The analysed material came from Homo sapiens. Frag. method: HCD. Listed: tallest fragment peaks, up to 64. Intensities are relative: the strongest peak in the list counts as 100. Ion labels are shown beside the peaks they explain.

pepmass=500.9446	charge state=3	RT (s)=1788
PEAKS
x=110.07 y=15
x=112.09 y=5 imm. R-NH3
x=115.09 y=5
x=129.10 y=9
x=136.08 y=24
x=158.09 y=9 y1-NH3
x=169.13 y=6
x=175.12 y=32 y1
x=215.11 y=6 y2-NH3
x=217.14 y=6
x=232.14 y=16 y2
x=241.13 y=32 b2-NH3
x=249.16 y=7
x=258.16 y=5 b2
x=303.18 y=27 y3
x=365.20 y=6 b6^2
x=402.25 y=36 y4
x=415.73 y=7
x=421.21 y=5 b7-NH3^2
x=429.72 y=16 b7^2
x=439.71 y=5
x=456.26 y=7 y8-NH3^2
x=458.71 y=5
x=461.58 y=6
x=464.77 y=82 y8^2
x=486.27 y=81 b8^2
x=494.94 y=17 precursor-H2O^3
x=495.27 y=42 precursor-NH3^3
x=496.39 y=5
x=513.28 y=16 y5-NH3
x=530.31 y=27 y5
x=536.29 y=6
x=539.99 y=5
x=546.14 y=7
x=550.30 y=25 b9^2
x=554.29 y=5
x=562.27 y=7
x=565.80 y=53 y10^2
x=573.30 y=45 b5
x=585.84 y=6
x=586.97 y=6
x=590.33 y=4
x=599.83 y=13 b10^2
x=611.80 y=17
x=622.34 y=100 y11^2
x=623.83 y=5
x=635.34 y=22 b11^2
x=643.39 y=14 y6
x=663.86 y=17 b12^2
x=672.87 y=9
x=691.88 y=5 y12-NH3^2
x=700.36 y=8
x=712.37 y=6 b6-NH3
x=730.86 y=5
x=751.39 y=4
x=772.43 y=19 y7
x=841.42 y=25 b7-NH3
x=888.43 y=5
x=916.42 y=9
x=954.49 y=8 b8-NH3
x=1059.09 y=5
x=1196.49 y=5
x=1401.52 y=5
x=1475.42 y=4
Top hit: TRISDRELQVAGR 99%
Mass error: -3.2 ppm; Intensity explained: 79%; Protein match: Kelch domain-containing protein 9 (KLHDC9, Q8NEP7); Position in protein: 138-150; Measured neutral mass: 1499.812 Da; Order not shown by the fragments: T1-R2, S4-D5